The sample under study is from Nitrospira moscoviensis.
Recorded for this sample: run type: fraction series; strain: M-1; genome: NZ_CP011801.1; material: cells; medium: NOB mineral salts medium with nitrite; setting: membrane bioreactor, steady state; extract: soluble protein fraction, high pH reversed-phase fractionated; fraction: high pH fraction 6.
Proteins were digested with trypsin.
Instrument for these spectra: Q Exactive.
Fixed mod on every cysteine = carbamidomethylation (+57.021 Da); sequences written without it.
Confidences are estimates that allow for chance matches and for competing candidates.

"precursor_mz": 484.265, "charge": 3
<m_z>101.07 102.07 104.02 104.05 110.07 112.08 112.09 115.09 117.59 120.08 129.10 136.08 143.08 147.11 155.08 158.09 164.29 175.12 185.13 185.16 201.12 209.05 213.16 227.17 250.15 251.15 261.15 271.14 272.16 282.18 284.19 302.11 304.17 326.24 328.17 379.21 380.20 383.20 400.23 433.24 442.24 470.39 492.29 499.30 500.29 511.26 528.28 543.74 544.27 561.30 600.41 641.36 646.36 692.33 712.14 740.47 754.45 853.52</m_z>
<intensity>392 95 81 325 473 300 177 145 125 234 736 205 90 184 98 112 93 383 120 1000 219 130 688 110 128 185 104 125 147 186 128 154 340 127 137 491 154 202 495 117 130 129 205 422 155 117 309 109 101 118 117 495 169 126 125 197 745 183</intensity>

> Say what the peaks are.
mz,ion
147.11,y1 +K
433.24,y4 +ASQ
561.30,y5 +Q
692.33,y6 +M
251.15,b2 +LH
379.21,b3 +Q
492.29,b4 +I
646.36,b6 +PG
129.10,y1-H2O
544.27,y5-NH3
528.28,y10-NH3(2+)
101.07,Imm-Q
104.05,Imm-M
110.07,Imm-H

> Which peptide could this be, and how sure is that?
LHQIPGIMQASQK
ID confidence: confident
Apparently also in the isolation window: IVILQPGAR (2+), giving y1 175.12, b2 213.16, b3 326.24, y4 400.23, y7 754.45, y8 853.52